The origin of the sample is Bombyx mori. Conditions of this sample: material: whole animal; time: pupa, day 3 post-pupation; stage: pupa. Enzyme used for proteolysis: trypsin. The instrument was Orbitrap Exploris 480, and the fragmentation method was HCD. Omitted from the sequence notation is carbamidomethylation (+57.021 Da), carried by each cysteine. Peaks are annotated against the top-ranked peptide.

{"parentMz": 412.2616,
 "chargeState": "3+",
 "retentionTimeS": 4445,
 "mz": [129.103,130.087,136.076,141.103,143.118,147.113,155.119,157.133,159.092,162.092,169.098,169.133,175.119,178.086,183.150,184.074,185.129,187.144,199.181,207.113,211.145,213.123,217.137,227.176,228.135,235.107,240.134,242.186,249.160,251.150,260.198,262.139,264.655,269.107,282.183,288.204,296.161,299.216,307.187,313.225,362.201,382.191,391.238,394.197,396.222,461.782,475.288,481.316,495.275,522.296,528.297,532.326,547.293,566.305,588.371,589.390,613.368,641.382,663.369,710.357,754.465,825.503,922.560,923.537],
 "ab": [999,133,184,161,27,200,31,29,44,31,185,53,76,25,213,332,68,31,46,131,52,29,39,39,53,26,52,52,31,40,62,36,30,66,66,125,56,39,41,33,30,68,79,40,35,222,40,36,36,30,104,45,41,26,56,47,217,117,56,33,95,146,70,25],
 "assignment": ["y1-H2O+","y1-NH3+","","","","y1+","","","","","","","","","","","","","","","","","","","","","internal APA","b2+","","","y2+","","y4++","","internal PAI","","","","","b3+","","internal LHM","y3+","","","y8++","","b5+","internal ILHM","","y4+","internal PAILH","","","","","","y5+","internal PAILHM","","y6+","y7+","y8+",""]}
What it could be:
1) LKAPAILHMLK	0.99
Modified residues: none
Error: -0.1 ppm
Intensity explained: 48%
Cleavages seen: 9 of 10
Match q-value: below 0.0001
Protein: Aminopeptidase N-11 (101737010, I3VR82)
Protein positions: 469-479
Taxon: Bombyx mori